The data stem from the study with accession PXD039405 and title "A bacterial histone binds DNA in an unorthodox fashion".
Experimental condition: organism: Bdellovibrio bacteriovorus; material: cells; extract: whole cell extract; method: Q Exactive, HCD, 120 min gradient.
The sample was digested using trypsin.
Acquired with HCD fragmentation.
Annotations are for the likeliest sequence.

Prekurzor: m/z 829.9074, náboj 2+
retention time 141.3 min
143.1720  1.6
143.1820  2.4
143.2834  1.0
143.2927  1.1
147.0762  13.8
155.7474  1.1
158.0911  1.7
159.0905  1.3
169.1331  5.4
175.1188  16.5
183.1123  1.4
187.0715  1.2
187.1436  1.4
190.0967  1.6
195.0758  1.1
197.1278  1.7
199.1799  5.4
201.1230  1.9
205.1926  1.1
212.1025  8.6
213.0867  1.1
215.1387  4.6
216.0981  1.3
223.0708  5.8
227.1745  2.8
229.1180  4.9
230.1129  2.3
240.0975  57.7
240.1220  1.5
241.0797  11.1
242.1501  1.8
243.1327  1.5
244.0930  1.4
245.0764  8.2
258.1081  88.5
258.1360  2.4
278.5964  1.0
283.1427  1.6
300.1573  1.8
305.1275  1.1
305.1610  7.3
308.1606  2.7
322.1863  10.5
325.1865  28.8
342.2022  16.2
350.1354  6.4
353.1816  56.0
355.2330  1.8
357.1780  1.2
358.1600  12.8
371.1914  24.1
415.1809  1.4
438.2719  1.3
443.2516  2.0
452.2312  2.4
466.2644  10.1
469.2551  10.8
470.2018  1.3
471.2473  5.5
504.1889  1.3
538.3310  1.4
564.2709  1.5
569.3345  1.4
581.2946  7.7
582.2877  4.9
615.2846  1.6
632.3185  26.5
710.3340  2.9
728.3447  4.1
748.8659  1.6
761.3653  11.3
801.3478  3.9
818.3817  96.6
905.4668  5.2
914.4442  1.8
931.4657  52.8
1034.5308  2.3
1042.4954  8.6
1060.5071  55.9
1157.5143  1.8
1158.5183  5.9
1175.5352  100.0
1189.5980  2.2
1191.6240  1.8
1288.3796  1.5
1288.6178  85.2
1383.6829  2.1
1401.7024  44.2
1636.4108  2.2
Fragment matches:
- y1 +R, 175.1188
- y2 +F, 322.1863
- y3 +F, 469.2551
- y4 +Y, 632.3185
- y5 +E, 761.3653
- y6 +G, 818.3817
- y7 +I, 931.4657
- y8 +E, 1060.5071
- y9 +D, 1175.5352
- y10 +L, 1288.6178
- y11 +I, 1401.7024
- b2 +EQ, 258.1081
- b3 +I, 371.1914
- b6 +LDE, 728.3447
- y1-NH3, 158.0911
- y2-NH3, 305.1610
- y3-NH3, 452.2312
- y6-NH3, 801.3478
- y7-NH3, 914.4442
- y8-H2O, 1042.4954
- y9-H2O, 1157.5143
- y9-NH3, 1158.5183
- y11-H2O, 1383.6829
- b2-H2O, 240.0975
- b2-NH3, 241.0797
- b3-H2O, 353.1816
- b4-H2O, 466.2644
- b5-H2O, 581.2946
- b6-H2O, 710.3340
- a2, 230.1129
- internal GE, 187.0715
- internal IL-CO, 199.1799
- internal LD-CO, 201.1230
- internal EI-CO, 215.1387
- internal IL, 227.1745
- internal LD, 229.1180
- internal QI, 242.1501
- internal EI, 243.1327
- internal DE, 245.0764
- internal EIG, 300.1573
- internal ILD, 342.2022
- internal GEY, 350.1354
- internal QIL, 355.2330
- internal LDE, 358.1600
- internal DEIG, 415.1809
- internal ILDE, 471.2473
Possible sequences: {"EQILDEIGEYFFR": 0.99}
Molecular formula: C77H111N17O24
Monoisotopic mass: 1657.7988 Da
Error: +0.9 ppm
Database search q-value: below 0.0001
Protein: DUF1266 domain-containing protein (Bd3309, Q6MI61)
Protein positions: 51-63
Organism: Bdellovibrio bacteriovorus
Precursor neutral mass: 1657.800 Da
Order taken from the database: E1-Q2